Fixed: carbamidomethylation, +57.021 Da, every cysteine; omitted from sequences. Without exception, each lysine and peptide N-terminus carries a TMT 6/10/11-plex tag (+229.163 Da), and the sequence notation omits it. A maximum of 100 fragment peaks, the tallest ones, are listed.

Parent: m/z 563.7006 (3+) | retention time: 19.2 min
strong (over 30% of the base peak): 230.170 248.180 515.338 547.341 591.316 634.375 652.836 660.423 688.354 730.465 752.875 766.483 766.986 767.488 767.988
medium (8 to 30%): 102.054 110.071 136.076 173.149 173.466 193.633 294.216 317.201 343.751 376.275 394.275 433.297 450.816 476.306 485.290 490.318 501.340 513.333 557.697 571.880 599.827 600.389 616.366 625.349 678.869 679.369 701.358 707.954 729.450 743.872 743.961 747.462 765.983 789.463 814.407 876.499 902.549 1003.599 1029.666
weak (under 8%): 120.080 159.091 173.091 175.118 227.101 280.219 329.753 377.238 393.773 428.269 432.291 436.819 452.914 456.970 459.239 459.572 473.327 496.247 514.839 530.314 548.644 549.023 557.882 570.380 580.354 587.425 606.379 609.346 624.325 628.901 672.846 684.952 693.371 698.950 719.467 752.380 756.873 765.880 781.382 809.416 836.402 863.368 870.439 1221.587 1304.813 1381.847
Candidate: unknown

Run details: Sample from Thermochaetoides thermophila. Sample details: strain: CGMCC 3.17990; material: mycelium; medium: CCM medium; time: 3 days growth; temperature: 30, 50 and 55 °C mixed in one TMT set; fraction: 2. The protease here was trypsin. Fragmentation by HCD; spectra measured on Q Exactive Plus.